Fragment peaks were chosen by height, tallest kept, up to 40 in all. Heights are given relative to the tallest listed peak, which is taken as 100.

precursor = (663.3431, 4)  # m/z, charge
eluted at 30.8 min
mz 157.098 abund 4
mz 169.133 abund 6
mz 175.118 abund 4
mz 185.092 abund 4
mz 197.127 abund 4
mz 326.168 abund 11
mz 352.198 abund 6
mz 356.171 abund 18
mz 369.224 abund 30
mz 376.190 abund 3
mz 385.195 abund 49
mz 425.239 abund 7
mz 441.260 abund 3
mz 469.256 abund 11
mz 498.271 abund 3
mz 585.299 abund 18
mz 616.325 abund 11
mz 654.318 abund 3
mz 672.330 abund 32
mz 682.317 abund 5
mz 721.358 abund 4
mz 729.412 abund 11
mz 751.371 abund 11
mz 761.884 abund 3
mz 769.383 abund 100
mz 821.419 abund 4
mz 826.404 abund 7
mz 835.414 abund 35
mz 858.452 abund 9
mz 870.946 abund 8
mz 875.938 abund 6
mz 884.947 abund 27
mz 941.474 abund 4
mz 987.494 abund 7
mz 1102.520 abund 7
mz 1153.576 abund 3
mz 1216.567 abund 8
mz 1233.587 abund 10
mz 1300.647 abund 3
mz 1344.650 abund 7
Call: FAHLFLEEDNKPVEVLPSSEPPR - 99%
PTMs: none
Molecular formula: C121H184N30O37
Bonds covered: 18 of 22
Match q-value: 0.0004
Fragment assignments: 157.098 = int(PS-CO), 169.133 = int(PV-CO), 175.118 = y1, 185.092 = int(PS), 197.127 = int(PV), 326.168 = int(PVE), 352.198 = y3-NH3, 356.171 = b3, 369.224 = y3, 376.190 = y7-H2O 2+, 385.195 = y7 2+, 425.239 = int(PVEV), 441.260 = a4, 469.256 = b4, 498.271 = y4, 585.299 = y5, 616.325 = b5, 654.318 = y6-H2O, 672.330 = y6, 721.358 = b12 2+, 729.412 = b6, 751.371 = y7-H2O, 761.884 = b13-H2O 2+, 769.383 = y7, 826.404 = b14-H2O 2+, 835.414 = b14 2+, 858.452 = b7, 875.938 = b15-H2O 2+, 884.947 = b15 2+, 987.494 = b8, 1102.520 = b9, 1216.567 = b10, 1344.650 = b11

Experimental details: The specimen is from Arabidopsis thaliana. The study maps the protein interaction landscape of the plant SnRK1 kinase complex in Arabidopsis. This part holds affinity purification–mass spectrometry runs of GSrhino-tagged SnRK1 subunits and interactors, expressed in cell cultures or seedlings, with some experiments using DSP cross-linking or digitonin. Digestion of the proteins employed trypsin.